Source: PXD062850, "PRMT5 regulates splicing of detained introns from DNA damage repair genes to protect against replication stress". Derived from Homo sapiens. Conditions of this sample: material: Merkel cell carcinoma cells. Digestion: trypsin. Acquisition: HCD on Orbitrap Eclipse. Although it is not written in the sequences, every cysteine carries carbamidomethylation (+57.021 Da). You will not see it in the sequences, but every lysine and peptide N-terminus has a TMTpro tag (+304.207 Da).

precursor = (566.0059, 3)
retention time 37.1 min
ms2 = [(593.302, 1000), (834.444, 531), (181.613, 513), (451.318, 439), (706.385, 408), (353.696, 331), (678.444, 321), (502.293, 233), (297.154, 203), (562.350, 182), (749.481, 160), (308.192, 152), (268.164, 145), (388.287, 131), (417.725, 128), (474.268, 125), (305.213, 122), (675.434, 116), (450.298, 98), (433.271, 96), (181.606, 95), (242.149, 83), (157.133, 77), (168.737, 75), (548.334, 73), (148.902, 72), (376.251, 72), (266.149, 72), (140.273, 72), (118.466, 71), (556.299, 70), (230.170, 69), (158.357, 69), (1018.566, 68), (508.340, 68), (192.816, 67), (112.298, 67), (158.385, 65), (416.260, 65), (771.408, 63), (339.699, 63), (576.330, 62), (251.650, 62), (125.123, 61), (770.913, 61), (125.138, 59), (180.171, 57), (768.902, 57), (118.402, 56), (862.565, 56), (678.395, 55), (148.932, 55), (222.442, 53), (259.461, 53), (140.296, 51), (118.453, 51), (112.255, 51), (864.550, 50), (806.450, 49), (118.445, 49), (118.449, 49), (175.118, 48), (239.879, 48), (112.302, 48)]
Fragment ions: 451.318 y1; 678.444 y3; 749.481 y4; 862.565 y5; 376.251 b1; 433.271 b2; 593.302 b3; 706.385 b4; 834.444 b5; 1018.566 b7; 548.334 y2-NH3; 678.395 a4; 806.450 a5; 305.213 intact tag
ID: AGCIQLALNK
Estimated probability: 99%
Next best: none in contention
Mods: only the fixed ones; Formula: C62[13C]14H132N16[15N]4O20S; Mass error: -2.3 ppm; Share of listed intensity explained: 42%; Bonds covered: 8 of 9; Protein match: Sacsin (SACS, Q9NZJ4); Measured neutral mass: 1694.996 Da; Residues the ladder does not order: L8-N9